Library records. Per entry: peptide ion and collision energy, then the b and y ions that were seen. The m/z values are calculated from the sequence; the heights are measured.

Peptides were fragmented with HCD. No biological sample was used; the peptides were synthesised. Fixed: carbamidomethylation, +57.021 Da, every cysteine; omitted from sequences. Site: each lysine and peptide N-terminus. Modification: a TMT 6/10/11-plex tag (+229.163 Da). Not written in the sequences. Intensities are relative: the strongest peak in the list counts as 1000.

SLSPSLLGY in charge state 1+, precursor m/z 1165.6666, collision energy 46
182.081:20 "y1"
239.103:20 "y2"
317.202:1000 "b1"
430.286:380 "b2"
517.318:340 "b3"
614.371:20 "b4"
701.403:80 "b5"

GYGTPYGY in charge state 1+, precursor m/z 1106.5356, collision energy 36
182.081:40 "y1"
239.103:50 "y2"
287.192:500 "b1"
402.166:80 "y3"
450.255:470 "b2"
499.219:120 "y4"
507.276:1000 "b3"
600.266:20 "y5"
608.324:690 "b4"
705.377:20 "b5"
868.440:70 "b6"
925.462:50 "b7"

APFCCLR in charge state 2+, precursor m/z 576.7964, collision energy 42
175.119:860 "y1"
288.203:180 "y2"
301.207:1000 "b1"
378.170:10 "y5++"
398.260:150 "b2"
426.696:30 "y6++"
448.234:90 "y3"
545.328:400 "b3"
608.264:100 "y4"
705.359:190 "b4"
755.333:90 "y5"
852.385:500 "y6"
865.390:90 "b5"